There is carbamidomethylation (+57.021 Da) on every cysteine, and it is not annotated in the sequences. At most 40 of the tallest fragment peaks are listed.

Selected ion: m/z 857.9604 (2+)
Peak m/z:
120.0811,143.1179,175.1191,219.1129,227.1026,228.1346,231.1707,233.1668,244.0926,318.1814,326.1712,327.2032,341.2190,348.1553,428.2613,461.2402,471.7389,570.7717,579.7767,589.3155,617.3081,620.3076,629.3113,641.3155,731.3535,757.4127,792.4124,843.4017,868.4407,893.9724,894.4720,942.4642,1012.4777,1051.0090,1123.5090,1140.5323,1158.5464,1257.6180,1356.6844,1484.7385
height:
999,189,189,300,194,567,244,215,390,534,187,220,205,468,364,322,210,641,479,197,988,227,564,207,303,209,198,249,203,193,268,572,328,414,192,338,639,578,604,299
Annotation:
internal-PE 227.1026
internal-VQ 228.1346
y2 231.1707
internal-PEV 326.1712
internal-VVQ 327.2032
y3-H2O 341.2190
b8++ 471.7389
b10-H2O++ 570.7717
b10++ 579.7767
a5 589.3155
b5 617.3081
b11-H2O++ 620.3076
b11++ 629.3113
internal-PEVSEV 641.3155
b14++ 792.4124
b7 843.4017
b8 942.4642
b9-NH3 1012.4777
b10-H2O 1140.5323
b10 1158.5464
b11 1257.6180
b12 1356.6844
b13 1484.7385
ID: MRESIPEVSEVVQVL [near certain, 99%]
Modified residues: none; Chemical formula: C74H127N19O25S; Matched intensity: 61%; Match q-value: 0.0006; Measured neutral mass: 1713.906 Da; Residues whose order the peaks leave open: M1-I5, P6-E7, S9-E10

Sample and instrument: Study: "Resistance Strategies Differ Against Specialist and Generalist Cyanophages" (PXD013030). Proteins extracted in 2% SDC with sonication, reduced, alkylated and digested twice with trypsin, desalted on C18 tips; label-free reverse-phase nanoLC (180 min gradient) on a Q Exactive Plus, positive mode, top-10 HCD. Proteolytic enzyme: trypsin. The fragments were produced by HCD.